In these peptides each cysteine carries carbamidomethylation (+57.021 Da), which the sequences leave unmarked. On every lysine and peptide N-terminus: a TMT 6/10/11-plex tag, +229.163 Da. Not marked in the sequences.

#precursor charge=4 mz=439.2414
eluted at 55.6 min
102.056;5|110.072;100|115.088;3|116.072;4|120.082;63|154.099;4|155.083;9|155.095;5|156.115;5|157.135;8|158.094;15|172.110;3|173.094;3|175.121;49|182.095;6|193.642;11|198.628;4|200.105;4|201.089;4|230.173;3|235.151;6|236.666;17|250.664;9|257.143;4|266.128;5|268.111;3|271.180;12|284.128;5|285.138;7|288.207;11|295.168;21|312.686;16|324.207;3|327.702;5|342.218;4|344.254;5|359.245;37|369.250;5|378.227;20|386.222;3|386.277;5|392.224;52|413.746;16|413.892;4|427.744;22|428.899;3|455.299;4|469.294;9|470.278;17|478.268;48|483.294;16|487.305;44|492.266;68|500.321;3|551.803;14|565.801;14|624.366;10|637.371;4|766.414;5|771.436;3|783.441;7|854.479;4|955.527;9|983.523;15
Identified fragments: imm E (102.06); imm H (110.07); imm F (120.08); internal PG (155.08); y1-NH3 (158.09); internal QA-CO (172.11); internal EA-CO (173.09); y1 (175.12); b1 2+ (193.64); internal QA (200.11); internal EA (201.09); tag ion (230.17); b2 2+ (250.66); internal FH-CO (257.14); internal HQ (266.13); y2-NH3 (271.18); internal PGE (284.13); internal FH (285.14); y2 (288.21); y5 2+ (312.69); b4 2+ (327.70); y3-NH3 (342.22); y3 (359.25); y6 2+ (386.22); b1 (386.28); b5 2+ (392.22); b6 2+ (427.74); y4-H2O (469.29); y4-NH3 (470.28); b2-NH3 (483.29); y4 (487.31); b7 2+ (492.27); b2 (500.32); b8 2+ (565.80); y5 (624.37); b4-NH3 (637.37); b5-NH3 (766.41); y6 (771.44); b5 (783.44); b6 (854.48); a7 (955.53); b7 (983.52)
Possible peptides: {"RNPGEAEFHQALR": "almost certain, 99%"}
Modified residues: only the fixed ones | Matched intensity: 77% | Bond coverage: 11 of 12 | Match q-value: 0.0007 | From protein: Glutamate dehydrogenase (Dhaf_4852, B8G0B1) | Species: Desulfitobacterium hafniense | Stretches of unproven order: P3-G4

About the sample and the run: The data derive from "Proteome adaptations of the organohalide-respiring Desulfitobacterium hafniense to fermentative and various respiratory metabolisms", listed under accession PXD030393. This one is from Desulfitobacterium hafniense DCB-2. Conditions of this sample: strain: DCB-2; material: cells; extract: OFF-Gel peptide fraction; fraction: 10. Protease for the digest: trypsin. MS2 spectra: HCD, acquired on Orbitrap Fusion Lumos.